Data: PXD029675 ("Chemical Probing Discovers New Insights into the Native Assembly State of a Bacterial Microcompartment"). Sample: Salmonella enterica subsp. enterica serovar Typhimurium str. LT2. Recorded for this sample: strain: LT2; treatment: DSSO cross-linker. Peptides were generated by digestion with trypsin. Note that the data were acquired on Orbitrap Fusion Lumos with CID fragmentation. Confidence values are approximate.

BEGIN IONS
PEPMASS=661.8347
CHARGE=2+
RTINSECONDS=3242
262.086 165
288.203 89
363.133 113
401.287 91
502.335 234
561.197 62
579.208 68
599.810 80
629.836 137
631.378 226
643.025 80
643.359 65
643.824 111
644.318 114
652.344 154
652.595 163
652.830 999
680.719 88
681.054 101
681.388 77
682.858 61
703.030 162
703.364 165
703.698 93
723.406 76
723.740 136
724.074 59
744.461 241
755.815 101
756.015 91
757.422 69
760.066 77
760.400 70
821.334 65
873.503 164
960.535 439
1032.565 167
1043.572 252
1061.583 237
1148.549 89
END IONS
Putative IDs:
- M(+15.99)NTSELETLIR, very strong, 99%
Chemical formula: C54H95N15O21S; Theoretical neutral mass: 1321.6548 Da; Mass error: +0.1 ppm; Backbone bonds with an ion: 9 of 10; Neutral mass: 1321.655 Da; Residues the ladder does not order: M1-N2
Annotation: 262.09 b2; 288.20 y2; 363.13 b3; 401.29 y3; 502.34 y4; 561.20 b5-H2O; 579.21 b5; 629.84 precursor-CH4SO^2; 631.38 y5; 652.83 precursor-H2O^2; 744.46 y6; 821.33 b7; 873.50 y7; 960.54 y8; 1043.57 y9-H2O; 1061.58 y9; 1148.55 b10